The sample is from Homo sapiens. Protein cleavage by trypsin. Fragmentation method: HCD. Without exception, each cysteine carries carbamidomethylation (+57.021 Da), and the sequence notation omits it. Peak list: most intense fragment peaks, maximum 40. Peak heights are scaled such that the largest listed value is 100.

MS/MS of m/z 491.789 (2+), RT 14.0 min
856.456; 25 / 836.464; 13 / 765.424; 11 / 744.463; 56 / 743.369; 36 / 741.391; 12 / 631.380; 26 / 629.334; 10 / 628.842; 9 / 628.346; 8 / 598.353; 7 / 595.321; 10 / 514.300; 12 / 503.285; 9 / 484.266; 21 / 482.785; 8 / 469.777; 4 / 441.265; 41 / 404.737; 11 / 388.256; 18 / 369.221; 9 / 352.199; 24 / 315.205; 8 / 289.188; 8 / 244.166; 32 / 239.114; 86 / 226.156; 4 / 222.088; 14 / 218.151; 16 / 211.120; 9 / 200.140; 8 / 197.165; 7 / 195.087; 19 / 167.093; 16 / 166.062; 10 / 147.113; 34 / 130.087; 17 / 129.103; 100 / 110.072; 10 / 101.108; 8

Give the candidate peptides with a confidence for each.
THIKDVAAK
Match confidence: 99%
Other possibilities: none

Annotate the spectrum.
129.103 = y1-H2O, 239.114 = b2, 744.463 = y7, 441.265 = y8++, 147.113 = y1, 631.380 = y6, 352.199 = b3, 388.256 = y4, 130.087 = y1-NH3, 218.151 = y2, 836.464 = b8, 765.424 = b7, 595.321 = b5, 110.072 = imm(H), 211.120 = a2, 503.285 = y5, 200.140 = y2-H2O, 289.188 = y3, 482.785 = parent-H2O++, 101.108 = imm(K)

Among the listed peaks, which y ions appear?
y1, y2, y3, y4, y5, y6, y7 and y8.

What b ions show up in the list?
b2, b3, b5, b7 and b8.

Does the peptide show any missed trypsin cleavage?
1: after K4.

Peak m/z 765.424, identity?
The peak at m/z 765.424 comes from b7, that is, the first 7 residues (THIKDVA), charge 1+.